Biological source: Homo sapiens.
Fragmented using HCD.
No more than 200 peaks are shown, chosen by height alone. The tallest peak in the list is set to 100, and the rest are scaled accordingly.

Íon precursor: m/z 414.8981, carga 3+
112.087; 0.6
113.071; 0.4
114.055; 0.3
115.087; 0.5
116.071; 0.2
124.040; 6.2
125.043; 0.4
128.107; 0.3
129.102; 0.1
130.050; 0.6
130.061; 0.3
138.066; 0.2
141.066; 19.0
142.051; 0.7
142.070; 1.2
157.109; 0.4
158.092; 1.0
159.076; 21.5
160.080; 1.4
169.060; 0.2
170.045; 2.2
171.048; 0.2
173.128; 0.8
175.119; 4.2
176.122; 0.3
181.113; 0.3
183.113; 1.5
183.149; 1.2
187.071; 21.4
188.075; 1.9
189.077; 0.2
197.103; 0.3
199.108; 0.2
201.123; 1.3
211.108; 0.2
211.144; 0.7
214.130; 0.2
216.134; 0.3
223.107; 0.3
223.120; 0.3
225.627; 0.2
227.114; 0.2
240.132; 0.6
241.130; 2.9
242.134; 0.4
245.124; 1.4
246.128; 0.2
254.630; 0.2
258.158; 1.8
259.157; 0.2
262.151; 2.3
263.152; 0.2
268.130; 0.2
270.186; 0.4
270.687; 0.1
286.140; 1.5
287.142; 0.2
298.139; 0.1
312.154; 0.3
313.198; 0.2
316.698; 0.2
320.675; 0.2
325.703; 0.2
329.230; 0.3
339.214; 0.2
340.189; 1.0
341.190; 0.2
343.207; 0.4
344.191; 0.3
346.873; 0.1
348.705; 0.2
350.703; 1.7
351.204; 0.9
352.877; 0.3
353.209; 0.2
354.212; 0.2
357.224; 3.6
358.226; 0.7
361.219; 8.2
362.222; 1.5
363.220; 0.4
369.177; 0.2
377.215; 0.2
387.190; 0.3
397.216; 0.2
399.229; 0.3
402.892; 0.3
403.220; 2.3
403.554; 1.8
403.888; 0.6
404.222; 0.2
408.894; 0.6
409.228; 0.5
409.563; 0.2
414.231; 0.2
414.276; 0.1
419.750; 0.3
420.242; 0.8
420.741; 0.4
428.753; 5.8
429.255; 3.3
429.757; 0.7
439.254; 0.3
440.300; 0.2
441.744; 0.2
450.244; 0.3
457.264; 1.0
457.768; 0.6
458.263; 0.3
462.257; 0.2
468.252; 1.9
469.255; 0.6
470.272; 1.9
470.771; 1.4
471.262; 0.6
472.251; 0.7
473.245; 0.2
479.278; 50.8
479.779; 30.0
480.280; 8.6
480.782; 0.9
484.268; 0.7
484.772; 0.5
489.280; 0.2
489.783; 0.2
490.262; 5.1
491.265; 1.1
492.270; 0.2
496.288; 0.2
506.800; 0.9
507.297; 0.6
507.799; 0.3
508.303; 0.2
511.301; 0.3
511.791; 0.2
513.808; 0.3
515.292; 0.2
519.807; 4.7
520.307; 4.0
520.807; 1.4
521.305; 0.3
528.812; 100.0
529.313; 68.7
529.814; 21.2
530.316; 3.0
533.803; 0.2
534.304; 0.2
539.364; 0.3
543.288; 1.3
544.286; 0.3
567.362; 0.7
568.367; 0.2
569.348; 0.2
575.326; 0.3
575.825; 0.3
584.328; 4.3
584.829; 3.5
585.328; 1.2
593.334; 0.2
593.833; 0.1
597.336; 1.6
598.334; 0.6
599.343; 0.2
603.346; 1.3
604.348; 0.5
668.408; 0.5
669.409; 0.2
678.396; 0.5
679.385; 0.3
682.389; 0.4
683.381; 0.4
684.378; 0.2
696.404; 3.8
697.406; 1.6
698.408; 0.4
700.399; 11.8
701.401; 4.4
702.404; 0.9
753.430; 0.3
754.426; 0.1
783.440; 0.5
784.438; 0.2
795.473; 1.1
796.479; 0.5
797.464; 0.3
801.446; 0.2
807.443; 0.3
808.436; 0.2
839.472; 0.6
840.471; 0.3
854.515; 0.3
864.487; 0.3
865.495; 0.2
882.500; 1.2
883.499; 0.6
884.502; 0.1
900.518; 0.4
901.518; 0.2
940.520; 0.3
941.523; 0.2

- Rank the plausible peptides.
  GEVTRPLEVSR
Estimated probability: 99%

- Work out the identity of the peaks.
  112.09 = immonium R-NH3; 157.11 = y(1)-H2O; 158.09 = y(1)-NH3; 159.08 = a(2); 160.08 = a(2) 13C; 169.06 = b(2)-H2O; 173.13 = int. VT-CO; 175.12 = y(1); 176.12 = y(1) 13C; 181.11 = y(3)^2; 183.11 = int. VT-H2O; 183.15 = int. PL-CO; 187.07 = b(2); 188.08 = b(2) 13C; 189.08 = b(2) 13C2; 201.12 = int. VT; 211.14 = int. PL; 245.12 = y(2)-NH3; 246.13 = y(2)-NH3 13C; 258.16 = int. TR; 262.15 = y(2); 263.15 = y(2) 13C; 268.13 = b(3)-H2O; 286.14 = b(3); 287.14 = b(3) 13C; 320.68 = b(6)^2; 339.21 = int. VTR-H2O; 340.19 = int. PLE; 341.19 = int. PLE 13C; 343.21 = y(3)-H2O; 344.19 = y(3)-NH3; 350.70 = y(6)^2; 351.20 = y(6)^2 13C; 352.88 = y(9)^3; 353.21 = y(9)^3 13C; 357.22 = int. VTR; 358.23 = int. VTR 13C; 361.22 = y(3); 362.22 = y(3) 13C; 369.18 = b(4)-H2O; 377.22 = b(7)^2; 387.19 = b(4); 408.89 = prec-H2O^3; 409.23 = prec-H2O^3 13C; 409.56 = prec-H2O^3 13C2; 419.75 = y(7)-H2O^2; 420.24 = y(7)-NH3^2; 420.74 = y(7)-NH3^2 13C; 428.75 = y(7)^2; 429.26 = y(7)^2 13C; 429.76 = y(7)^2 13C2; 439.25 = int. PLEV; 470.27 = y(8)-H2O^2; 470.77 = y(8)-H2O^2 13C; 472.25 = y(4)-H2O; 479.28 = y(8)^2; 479.78 = y(8)^2 13C; 480.28 = y(8)^2 13C2; 480.78 = y(8)^2 13C3; 490.26 = y(4); 491.27 = y(4) 13C; 492.27 = y(4) 13C2; 496.29 = int. RPLE; 515.29 = a(5); 519.81 = y(9)-H2O^2; 520.31 = y(9)-H2O^2 13C; 520.81 = y(9)-H2O^2 13C2; 521.31 = y(9)-H2O^2 13C3; 528.81 = y(9)^2; 529.31 = y(9)^2 13C; 529.81 = y(9)^2 13C2; 530.32 = y(9)^2 13C3; 543.29 = b(5); 584.33 = y(10)-H2O^2; 584.83 = y(10)-H2O^2 13C; 585.33 = y(10)-H2O^2 13C2; 593.33 = y(10)^2; 593.83 = y(10)^2 13C; 603.35 = y(5); 604.35 = y(5) 13C; 682.39 = y(6)-H2O; 700.40 = y(6); 701.40 = y(6) 13C; 702.40 = y(6) 13C2; 753.43 = b(7); 754.43 = b(7) 13C; 839.47 = y(7)-NH3; 840.47 = y(7)-NH3 13C; 940.52 = y(8)-NH3; 941.52 = y(8)-NH3 13C